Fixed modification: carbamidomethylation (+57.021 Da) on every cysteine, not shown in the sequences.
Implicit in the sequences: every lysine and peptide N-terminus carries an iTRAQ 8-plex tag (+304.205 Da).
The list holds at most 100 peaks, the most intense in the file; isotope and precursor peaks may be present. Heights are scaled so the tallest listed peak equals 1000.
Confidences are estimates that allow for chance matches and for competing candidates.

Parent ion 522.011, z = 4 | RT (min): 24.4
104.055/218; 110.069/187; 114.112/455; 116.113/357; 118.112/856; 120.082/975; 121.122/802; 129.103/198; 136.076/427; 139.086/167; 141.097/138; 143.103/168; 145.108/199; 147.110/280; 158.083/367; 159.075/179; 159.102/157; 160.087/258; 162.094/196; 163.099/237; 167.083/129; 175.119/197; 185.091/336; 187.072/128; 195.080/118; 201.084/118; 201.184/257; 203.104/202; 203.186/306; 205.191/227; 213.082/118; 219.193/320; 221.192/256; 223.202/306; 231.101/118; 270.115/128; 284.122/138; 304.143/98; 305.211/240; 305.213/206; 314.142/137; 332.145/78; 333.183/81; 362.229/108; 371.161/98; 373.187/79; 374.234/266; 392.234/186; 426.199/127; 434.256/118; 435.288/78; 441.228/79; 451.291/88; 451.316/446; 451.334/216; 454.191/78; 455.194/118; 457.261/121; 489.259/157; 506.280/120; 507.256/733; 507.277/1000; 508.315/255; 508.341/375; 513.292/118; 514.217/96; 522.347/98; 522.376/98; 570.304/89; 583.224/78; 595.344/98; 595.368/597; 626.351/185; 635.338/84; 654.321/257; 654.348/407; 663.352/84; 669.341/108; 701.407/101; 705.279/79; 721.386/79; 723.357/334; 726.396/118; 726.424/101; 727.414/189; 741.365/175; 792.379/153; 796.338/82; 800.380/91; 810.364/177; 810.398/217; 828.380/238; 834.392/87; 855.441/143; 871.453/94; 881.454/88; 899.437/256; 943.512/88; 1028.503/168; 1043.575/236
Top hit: SDFSSAETTEMSGK
Confidence in the match: 0.99
Calculated mass: 2084.0193 Da
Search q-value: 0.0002
Residues the ladder does not order: S1-D2, S5-A6
Labelled peaks:
104.055 imm. M
114.112 reporter ion
116.113 reporter ion
118.112 reporter ion
121.122 reporter ion
305.213 tag ion
332.145 internal ETT
451.316 y1
489.259 b2-H2O
507.277 b2
508.341 y2
595.368 y3
626.351 a3
654.348 b3
723.357 b4-H2O
726.424 y4
741.365 b4
810.398 b5-H2O
855.441 y5
899.437 b6
1028.503 b7

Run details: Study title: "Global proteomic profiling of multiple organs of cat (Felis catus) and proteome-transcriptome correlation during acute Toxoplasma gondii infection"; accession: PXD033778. Taxonomy: Felis catus. Sample conditions: time: 7 days post-infection. Digestion was done with trypsin. Acquired on TripleTOF 5600.